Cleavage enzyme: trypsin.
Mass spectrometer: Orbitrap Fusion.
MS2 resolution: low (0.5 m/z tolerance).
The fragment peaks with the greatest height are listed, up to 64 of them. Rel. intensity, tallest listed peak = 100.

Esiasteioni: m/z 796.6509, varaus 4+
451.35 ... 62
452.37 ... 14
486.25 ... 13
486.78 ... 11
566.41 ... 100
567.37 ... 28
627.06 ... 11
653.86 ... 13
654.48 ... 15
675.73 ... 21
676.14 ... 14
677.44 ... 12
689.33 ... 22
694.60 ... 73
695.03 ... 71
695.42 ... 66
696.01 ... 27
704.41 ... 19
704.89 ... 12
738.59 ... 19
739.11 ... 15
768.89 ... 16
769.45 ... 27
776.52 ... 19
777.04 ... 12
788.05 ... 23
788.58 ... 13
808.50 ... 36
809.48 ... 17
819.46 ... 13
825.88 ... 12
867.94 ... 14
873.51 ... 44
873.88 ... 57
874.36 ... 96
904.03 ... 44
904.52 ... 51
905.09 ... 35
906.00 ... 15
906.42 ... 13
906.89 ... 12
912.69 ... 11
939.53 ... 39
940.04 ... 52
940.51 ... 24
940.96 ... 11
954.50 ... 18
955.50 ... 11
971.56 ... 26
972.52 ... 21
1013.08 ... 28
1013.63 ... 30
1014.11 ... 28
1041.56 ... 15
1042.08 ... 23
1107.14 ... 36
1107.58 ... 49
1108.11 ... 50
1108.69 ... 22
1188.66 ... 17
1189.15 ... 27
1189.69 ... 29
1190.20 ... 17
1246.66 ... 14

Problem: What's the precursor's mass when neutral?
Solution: Take the m/z, subtract 1.00728, multiply what remains by 4, and you get 3182.574 Da.

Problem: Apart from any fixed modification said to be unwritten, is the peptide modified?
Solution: Yes, it has a TMTpro tag on the N-terminus, oxidation on M16 and a TMTpro tag on K23.

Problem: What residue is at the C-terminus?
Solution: Residue: lysine (K).

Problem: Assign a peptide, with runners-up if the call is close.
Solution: (+304.21)-VTYLVHNFEEGGGVAM(+15.99)GMYNQDK(+304.21), 95%; alternatively (+304.21)-VTYLVHNFEEGGGVAMGM(+15.99)YNQDK(+304.21), 5%
The fragments leave the site open.

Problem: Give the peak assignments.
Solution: y1 at 451.35; y1 13C at 452.37; y2 at 566.41; y2 13C at 567.37; y3-17 at 677.44; y3 at 694.60; b9(2+) at 704.41; y10(2+) at 739.11; y18(3+) or b10(2+) at 768.89; b11-18(2+) at 788.58; y4 at 808.50; y4 13C at 809.48; b12(2+) at 825.88; b14(2+) at 904.03; b15(2+) at 939.53; y5-17 at 954.50; y5-17 13C at 955.50; y5 at 971.56; y5 13C at 972.52; b16(2+) at 1013.08; b17(2+) at 1041.56; b18(2+) at 1107.14; b19(2+) at 1188.66

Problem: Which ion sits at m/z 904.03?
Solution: The peak at m/z 904.03 is the ion b14(2+), which here means the first 14 residues (VTYLVHNFEEGGGV), charge 2+.

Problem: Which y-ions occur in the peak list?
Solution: y1, y2, y3, y4, y5 and y10.

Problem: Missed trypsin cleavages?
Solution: It has none.